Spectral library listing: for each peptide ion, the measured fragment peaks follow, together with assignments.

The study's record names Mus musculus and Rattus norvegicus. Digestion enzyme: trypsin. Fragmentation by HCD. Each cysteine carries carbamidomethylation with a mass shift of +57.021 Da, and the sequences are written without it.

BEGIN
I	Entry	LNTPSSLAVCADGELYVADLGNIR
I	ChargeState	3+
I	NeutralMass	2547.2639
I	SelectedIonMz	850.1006
102.0557  8 <imm. E>
110.0721  20
120.0815  16
129.1029  8
133.0434  10 <imm. C(cam)>
136.0763  61 <imm. Y>
144.0815  100
170.0610  8
171.0925  62
175.1198  36 <y1>
182.0607  16
187.0717  13 <int(AD)>
203.0829  9
228.1350  17 <b2>
235.1452  14
249.1608  8 <int(LY-CO)>
277.1553  9 <int(LY)>
286.1400  7 <int(TPS)>
288.2042  8 <y2>
302.7889  10
318.1610  14
329.1304  9
329.1837  13 <b3>
346.1564  7
347.1040  12 <int(CAD)>
402.2462  8 <y3>
456.2461  9 <int(PSSLA)>
459.2685  36 <y4>
533.1666  14
555.3163  9 <int(PSSLAV)>
572.3537  76 <y5>
646.2528  9
653.3243  9
687.3831  56 <y6>
695.3784  13 <b7-H2O>
696.3706  7
713.3866  8 <b7>
758.4189  100 <y7>
766.4156  7 <b8-H2O>
767.3989  11 <b8-NH3>
828.8922  13
829.3962  17
857.4883  73 <y8>
865.4862  13 <b9-H2O>
866.4613  12 <b9-NH3>
883.4932  12 <b9>
884.4848  7
885.4429  18
943.4567  8
971.4645  15
974.5232  20
975.5062  10
1017.3998  7
1020.5508  61 <y9>
1021.9750  12
1022.5040  14
1101.9980  9
1102.5044  16
1133.6482  13
1134.6342  11
1176.0400  9
1186.5939  60
1203.5417  8
1416.6365  7
END
Probability correct: 99%